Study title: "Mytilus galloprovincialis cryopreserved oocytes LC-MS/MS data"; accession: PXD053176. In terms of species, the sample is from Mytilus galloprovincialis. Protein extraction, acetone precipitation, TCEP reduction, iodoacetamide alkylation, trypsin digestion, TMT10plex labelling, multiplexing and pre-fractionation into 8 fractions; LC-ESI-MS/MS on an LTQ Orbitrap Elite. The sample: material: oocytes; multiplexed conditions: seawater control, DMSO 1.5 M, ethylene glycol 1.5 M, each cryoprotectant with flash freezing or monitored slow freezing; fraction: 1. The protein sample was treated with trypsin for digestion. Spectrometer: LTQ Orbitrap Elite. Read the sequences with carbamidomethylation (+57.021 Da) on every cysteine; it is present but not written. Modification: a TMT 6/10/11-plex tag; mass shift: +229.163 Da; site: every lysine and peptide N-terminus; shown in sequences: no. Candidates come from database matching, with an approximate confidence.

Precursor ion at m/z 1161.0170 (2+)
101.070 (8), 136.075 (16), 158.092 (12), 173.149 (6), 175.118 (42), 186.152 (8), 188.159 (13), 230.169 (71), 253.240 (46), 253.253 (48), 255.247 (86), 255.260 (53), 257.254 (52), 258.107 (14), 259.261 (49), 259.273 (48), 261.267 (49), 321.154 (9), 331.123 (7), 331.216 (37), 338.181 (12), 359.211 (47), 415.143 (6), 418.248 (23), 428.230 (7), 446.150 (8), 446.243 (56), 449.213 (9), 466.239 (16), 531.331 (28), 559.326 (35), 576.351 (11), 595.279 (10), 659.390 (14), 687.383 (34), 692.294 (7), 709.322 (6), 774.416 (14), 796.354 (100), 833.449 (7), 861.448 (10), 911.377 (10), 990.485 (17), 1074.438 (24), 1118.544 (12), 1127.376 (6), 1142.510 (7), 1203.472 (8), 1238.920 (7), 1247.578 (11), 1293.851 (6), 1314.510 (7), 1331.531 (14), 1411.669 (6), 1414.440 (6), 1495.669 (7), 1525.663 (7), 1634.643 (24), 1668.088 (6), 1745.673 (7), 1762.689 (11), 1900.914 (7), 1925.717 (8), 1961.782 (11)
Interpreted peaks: 101.070 is imm Q, 136.075 is imm Y, 158.092 is y1-NH3, 175.118 is y1, 230.169 is intact tag, 258.107 is int. EQ, 321.154 is y2-NH3, 331.123 is int. SNE, 331.216 is a1, 338.181 is y2, 359.211 is b1, 418.248 is a2, 428.230 is b2-H2O, 446.150 is int. DSNE, 446.243 is b2, 449.213 is y3-NH3, 466.239 is y3, 531.331 is a3, 559.326 is b3, 595.279 is y4, 659.390 is a4, 687.383 is b4, 692.294 is y5-NH3, 709.322 is y5, 774.416 is b5, 796.354 is y6, 833.449 is a6, 861.448 is b6, 911.377 is y7, 990.485 is b7, 1074.438 is y8, 1118.544 is b8, 1203.472 is y9, 1247.578 is b9, 1314.510 is y10-NH3, 1331.531 is y10, 1525.663 is b11, 1634.643 is y13, 1745.673 is y14-NH3, 1762.689 is y14
Peptide: ESLQSSEQEYDSNEQYR, almost certain, 99%
PTMs: only the fixed ones | Share of listed intensity explained: 59% | Cleavages seen: 16 of 16 | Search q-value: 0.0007 | Organism: Mytilus galloprovincialis